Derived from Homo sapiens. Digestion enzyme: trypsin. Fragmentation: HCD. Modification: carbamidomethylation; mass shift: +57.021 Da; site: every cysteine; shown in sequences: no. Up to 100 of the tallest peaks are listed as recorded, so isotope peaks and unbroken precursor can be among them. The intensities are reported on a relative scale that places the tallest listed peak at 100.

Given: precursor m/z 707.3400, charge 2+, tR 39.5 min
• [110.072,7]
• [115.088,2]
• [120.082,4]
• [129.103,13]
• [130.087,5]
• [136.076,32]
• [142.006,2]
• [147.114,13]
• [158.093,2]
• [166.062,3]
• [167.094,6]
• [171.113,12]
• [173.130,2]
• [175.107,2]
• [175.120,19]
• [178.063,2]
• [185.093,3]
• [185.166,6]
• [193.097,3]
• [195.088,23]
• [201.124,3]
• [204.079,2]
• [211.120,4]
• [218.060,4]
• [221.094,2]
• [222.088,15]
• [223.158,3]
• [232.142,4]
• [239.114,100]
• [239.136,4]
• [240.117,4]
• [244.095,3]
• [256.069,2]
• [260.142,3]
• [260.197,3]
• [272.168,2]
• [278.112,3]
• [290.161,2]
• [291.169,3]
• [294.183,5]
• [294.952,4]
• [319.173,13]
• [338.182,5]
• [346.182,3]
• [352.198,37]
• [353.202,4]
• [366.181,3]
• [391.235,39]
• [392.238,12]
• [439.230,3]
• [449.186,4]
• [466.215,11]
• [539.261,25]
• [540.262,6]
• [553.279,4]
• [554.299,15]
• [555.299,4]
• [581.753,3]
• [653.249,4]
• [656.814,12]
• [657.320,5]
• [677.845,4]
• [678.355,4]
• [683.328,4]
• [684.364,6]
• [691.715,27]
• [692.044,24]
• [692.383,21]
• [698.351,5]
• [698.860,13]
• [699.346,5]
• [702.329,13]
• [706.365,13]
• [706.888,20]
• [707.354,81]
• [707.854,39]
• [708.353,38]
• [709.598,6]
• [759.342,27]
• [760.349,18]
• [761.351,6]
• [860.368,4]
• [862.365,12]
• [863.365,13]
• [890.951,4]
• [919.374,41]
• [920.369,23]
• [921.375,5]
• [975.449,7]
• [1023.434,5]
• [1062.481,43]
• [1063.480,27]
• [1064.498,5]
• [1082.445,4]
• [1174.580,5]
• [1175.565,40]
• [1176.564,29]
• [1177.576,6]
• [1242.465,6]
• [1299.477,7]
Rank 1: THISYQ[+0.9840]EYPFK (confidence 0.99)
PTMs: deamidation on Q6
Elemental formula: C67H92N14O20
Calculated mass: 1412.6612 Da
Error: +3.0 ppm
Protein match: UDP-GalNAc:beta-1,3-N-acetylgalactosaminyltransferase 1 (B3GALNT1, O75752)
Species: Homo sapiens
Observed mass: 1412.665 Da
Order not shown by the fragments: Y5-E7
Ions assigned: 110.072 (imm(H)); 120.082 (imm(F)); 129.103 (y1-H2O); 130.087 (y1-NH3); 136.076 (imm(Y)); 147.114 (y1); 173.130 (internal IS-CO); 201.124 (internal IS); 211.120 (a2); 239.114 (b2); 240.117 (b2 13C); 294.183 (y2); 338.182 (internal HIS); 352.198 (b3); 353.202 (b3 13C); 391.235 (y3); 392.238 (y3 13C); 439.230 (b4); 554.299 (y4); 555.299 (y4 13C); 656.814 (y10++); 657.320 (y10++ 13C); 975.449 (y7); 1023.434 (b8); 1062.481 (y8); 1063.480 (y8 13C); 1175.565 (y9); 1176.564 (y9 13C); 1177.576 (y9 13C2)